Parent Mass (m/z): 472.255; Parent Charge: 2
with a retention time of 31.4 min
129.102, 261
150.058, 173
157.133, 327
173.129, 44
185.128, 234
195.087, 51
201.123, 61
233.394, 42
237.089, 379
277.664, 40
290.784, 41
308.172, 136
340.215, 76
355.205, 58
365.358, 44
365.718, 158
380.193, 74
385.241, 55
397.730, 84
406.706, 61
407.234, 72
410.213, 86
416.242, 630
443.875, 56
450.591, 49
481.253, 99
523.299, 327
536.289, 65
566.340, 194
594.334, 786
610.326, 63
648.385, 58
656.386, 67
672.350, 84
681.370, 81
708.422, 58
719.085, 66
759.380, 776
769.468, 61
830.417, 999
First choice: IASKGHISM
Est. probability: 0.99
PTMs: none | Matched intensity: 64% | Taxon: Homo sapiens | Measured neutral mass: 942.495 Da | Order not shown by the fragments: K4-H6
Peak labels:
y1 150.058
a2 157.133
int. IS-CO 173.129
b2 185.128
int. GH 195.087
int. IS 201.123
y2 237.089
int. GHI 308.172
y7++ 380.193
b8++ 397.730
y8-H2O++ 406.706
int. SKGH 410.213
a6 566.340
b6 594.334
y6 672.350
y7 759.380
y8 830.417

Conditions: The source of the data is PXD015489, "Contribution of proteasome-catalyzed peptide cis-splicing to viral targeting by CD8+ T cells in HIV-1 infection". The sample material stems from Homo sapiens. Recorded for this sample: strain: CD4.221 HLA-C*03:03 transfectant; material: B cell line cells; treatment: HIV-1 NL4-3 infection; extract: HLA class I-bound peptides (W6/32 immunoprecipitation). A protease was not used on the sample before the peptides were measured. Measured on Orbitrap Fusion Lumos.